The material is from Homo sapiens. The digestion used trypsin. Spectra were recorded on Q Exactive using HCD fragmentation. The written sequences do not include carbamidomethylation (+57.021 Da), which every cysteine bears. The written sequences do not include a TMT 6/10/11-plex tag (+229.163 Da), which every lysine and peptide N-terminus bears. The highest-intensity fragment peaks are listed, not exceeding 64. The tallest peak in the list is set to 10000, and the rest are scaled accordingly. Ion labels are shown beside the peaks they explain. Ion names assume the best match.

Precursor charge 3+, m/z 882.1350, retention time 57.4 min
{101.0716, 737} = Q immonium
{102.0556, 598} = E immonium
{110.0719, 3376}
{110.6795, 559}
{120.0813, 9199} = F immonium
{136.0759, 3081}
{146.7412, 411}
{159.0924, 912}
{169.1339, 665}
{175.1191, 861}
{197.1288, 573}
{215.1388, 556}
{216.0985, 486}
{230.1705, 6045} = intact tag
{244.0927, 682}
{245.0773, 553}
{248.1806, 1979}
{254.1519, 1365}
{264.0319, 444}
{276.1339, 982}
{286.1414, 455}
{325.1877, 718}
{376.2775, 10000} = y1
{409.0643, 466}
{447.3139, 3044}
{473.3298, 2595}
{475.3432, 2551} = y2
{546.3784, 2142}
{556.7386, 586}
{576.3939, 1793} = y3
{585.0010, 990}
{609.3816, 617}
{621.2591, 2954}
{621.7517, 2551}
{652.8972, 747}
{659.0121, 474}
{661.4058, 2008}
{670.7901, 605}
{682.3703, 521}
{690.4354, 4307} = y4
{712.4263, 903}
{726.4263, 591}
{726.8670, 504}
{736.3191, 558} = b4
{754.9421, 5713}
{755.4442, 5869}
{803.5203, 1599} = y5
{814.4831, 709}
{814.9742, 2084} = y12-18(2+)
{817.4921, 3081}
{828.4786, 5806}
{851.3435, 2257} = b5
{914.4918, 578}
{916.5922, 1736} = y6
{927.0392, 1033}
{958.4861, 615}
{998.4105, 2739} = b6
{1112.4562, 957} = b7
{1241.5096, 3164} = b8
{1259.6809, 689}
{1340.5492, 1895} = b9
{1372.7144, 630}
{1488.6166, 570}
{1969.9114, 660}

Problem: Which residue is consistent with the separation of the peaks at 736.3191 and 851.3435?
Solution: The gap comes to 115.0244. The residue that fits is aspartate (D), residue mass 115.0269.

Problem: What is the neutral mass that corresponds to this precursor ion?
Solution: Neutral mass = 3 × (m/z − 1.00728) = 2643.383 Da.

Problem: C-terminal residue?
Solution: Residue: lysine (K).

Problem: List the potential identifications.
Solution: MEMDDFNEVFQILLNTVK (confident)

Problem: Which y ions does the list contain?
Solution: y1, y2, y3, y4, y5 and y6.

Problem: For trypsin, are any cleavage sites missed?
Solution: The peptide contains none.

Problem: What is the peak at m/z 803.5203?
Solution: For m/z 803.5203, the assignment is y5: the last 5 residues (LNTVK), charge 1+.